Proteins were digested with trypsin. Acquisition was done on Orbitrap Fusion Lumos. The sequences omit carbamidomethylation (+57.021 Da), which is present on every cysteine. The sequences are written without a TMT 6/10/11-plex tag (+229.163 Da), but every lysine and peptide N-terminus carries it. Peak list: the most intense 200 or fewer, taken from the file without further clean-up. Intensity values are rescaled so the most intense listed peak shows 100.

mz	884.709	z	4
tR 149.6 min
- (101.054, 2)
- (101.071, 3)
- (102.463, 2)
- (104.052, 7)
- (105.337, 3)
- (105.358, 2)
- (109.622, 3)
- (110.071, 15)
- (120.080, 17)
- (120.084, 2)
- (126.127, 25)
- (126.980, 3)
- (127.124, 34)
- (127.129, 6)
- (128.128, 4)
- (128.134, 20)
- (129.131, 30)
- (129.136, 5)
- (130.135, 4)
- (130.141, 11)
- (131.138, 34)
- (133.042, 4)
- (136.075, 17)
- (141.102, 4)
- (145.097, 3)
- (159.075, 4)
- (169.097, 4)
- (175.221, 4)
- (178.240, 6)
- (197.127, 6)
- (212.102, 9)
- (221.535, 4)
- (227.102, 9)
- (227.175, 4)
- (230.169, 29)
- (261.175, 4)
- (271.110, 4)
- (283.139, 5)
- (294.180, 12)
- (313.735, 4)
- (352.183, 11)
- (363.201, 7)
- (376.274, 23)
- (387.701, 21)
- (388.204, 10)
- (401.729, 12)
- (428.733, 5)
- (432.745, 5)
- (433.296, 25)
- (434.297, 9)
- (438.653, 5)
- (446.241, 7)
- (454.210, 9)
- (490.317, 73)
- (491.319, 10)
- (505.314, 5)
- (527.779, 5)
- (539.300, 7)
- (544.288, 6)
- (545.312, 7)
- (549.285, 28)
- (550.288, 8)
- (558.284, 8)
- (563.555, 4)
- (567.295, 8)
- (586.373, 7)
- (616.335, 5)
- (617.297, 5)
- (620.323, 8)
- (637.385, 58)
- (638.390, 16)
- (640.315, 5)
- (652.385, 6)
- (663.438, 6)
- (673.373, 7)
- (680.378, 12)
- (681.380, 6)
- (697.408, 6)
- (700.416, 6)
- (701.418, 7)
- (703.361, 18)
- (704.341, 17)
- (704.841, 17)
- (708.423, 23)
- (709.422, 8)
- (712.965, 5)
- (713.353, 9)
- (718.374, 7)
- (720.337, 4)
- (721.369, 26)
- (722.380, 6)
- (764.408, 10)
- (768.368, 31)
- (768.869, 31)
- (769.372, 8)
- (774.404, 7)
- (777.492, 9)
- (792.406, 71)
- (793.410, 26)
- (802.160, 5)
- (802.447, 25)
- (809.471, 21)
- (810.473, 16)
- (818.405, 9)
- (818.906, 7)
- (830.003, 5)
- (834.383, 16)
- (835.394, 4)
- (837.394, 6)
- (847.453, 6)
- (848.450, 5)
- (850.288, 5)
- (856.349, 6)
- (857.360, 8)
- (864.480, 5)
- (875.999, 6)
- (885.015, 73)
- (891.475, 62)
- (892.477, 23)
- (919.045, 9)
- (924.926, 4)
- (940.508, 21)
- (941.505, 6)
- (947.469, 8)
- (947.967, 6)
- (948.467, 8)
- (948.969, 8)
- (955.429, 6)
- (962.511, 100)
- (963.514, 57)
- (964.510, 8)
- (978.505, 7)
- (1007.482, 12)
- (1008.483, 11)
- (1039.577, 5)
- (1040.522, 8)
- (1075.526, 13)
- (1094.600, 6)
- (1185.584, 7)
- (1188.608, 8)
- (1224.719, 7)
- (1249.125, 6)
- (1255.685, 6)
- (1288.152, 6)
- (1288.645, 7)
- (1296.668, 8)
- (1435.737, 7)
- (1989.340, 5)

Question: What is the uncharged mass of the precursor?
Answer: Neutral mass: 3534.807 Da; formula: (m/z − 1.00728) × 4.

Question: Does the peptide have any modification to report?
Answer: Nope.

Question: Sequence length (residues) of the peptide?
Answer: Peptide length = 29 residues.

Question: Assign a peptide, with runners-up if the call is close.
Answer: FGDATAVAPPVCLLPNSHYEQVMTAFGGK
Estimated probability: 0.99

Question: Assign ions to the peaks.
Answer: 376.274 -> y1 | 433.296 -> y2 | 490.317 -> y3 | 637.385 -> y4 | 708.423 -> y5 | 809.471 -> y6 | 940.508 -> y7 | 1039.577 -> y8 | 1296.668 -> y10 | 549.285 -> b3 | 620.323 -> b4 | 721.369 -> b5 | 792.406 -> b6 | 891.475 -> b7 | 962.511 -> b8 | 1255.685 -> b11 | 1249.125 -> b21++ | 703.361 -> b5-H2O | 774.404 -> b6-H2O | 764.408 -> a6 | 141.102 -> int AP-CO | 169.097 -> int AP | 197.127 -> int PV | 212.102 -> int PN | 227.175 -> int LL | 294.180 -> int PPV | 454.210 -> int PPVC | 567.295 -> int PPVCL | 680.378 -> int PPVCLL | 101.071 -> Q immonium | 104.052 -> M immonium | 110.071 -> H immonium | 120.080 -> F immonium | 133.042 -> C(cam) immonium | 136.075 -> Y immonium | 230.169 -> tag ion | 126.127 -> reporter | 127.124 -> reporter | 127.129 -> reporter | 128.128 -> reporter | 128.134 -> reporter | 129.131 -> reporter | 129.136 -> reporter | 130.135 -> reporter | 130.141 -> reporter | 131.138 -> reporter | 434.297 -> y2 13C | 491.319 -> y3 13C | 550.288 -> b3 13C | 638.390 -> y4 13C | 681.380 -> int PPVCLL 13C | 709.422 -> y5 13C | 793.410 -> b6 13C | 810.473 -> y6 13C | 892.477 -> b7 13C | 941.505 -> y7 13C | 963.514 -> b8 13C | 964.510 -> b8 13C2

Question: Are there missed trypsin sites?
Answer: Missed sites: 0.

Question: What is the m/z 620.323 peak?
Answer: m/z 620.323 corresponds to b4, i.e. the first 4 residues (FGDA), charge 1+.

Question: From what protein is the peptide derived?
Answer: 2-hydroxyacyl-CoA lyase (HACL1, A0ABI7ZXF7), residues 503 to 531.